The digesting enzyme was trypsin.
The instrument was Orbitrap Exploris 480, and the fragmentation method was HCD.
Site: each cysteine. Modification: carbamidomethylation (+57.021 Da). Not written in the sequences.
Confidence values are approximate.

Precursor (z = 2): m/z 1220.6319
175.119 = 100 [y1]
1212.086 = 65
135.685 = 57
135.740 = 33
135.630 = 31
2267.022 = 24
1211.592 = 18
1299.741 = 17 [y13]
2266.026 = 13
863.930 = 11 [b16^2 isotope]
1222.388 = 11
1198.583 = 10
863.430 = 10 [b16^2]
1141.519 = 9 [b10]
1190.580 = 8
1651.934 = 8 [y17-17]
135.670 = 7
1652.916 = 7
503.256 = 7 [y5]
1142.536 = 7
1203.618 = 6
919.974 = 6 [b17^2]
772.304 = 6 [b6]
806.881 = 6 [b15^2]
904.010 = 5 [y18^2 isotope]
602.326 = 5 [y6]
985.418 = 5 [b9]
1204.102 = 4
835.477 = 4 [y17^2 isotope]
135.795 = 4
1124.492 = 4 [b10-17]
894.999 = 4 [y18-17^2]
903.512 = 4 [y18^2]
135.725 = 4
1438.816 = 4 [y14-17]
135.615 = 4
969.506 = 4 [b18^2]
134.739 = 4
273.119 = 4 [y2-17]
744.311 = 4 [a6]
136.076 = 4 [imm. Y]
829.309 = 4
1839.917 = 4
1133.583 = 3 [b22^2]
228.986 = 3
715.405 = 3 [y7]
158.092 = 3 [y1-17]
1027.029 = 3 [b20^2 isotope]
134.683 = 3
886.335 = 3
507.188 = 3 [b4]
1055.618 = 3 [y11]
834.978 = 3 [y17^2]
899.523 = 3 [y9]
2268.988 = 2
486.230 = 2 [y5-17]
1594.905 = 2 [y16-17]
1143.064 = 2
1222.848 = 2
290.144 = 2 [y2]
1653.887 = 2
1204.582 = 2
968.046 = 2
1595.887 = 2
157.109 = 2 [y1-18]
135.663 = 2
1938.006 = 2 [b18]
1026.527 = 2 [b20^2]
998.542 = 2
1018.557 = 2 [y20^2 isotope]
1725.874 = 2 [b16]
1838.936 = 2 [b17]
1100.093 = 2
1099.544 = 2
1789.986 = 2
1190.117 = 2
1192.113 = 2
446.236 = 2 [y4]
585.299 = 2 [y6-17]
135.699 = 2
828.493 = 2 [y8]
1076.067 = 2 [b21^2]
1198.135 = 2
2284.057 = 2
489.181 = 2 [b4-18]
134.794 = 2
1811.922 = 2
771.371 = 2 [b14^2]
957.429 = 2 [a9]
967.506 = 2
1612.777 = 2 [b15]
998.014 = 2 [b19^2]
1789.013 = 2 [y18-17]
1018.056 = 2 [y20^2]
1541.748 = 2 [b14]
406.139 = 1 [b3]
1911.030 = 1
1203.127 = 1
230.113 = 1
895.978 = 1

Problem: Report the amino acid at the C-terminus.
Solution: That is arginine (R).

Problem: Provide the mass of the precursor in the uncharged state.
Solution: It comes to 2439.249 Da, via (m/z − 1.00728) × 2.

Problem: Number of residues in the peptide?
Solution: 23 amino acid residues.

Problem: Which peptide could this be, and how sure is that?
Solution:
1. [Gln->pyro-Glu]-QMYTQHGGVRPFGVALIVGGVDR, 0.99

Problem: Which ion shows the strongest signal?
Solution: The peak at m/z 175.119 is the ion y1, which here means the last residue (R), charge 1+.

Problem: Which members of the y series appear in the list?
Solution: y1, y2, y4, y5, y6, y7, y8, y9, y11, y13, y17, y18 and y20.

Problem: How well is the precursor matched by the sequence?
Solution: Computed m/z 1220.6313, giving +0.5 ppm error.

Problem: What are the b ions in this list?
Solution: b3, b4, b6, b9, b10, b14, b15, b16, b17, b18, b19, b20, b21 and b22.